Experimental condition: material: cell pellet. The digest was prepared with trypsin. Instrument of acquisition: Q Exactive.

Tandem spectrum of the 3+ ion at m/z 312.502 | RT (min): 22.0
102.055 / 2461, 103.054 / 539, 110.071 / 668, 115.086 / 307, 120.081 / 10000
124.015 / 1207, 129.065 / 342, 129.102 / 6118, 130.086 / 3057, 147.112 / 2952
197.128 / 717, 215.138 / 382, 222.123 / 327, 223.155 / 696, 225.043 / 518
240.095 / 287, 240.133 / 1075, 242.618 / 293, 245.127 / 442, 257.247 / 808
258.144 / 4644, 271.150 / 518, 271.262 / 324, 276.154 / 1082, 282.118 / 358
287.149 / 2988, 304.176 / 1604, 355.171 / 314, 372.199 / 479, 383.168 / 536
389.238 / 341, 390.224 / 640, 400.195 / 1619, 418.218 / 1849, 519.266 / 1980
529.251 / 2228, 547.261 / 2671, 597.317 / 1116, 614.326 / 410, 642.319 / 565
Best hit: FRNEIEK (prob. 99%)
PTMs: none | Chemical formula: C41H66N12O13 | Calculated mass: 934.4872 Da | Neutral mass: 934.484 Da
Peak labels: {"147.112": "y1", "276.154": "y2", "389.238": "y3", "304.176": "b2", "418.218": "b3", "547.261": "b4", "129.102": "y1-H2O", "130.086": "y1-NH3", "258.144": "y2-H2O", "287.149": "b2-NH3", "529.251": "b4-H2O", "390.224": "a3", "519.266": "a4", "271.150": "internal RN", "400.195": "internal RNE", "102.055": "imm. E", "120.081": "imm. F"}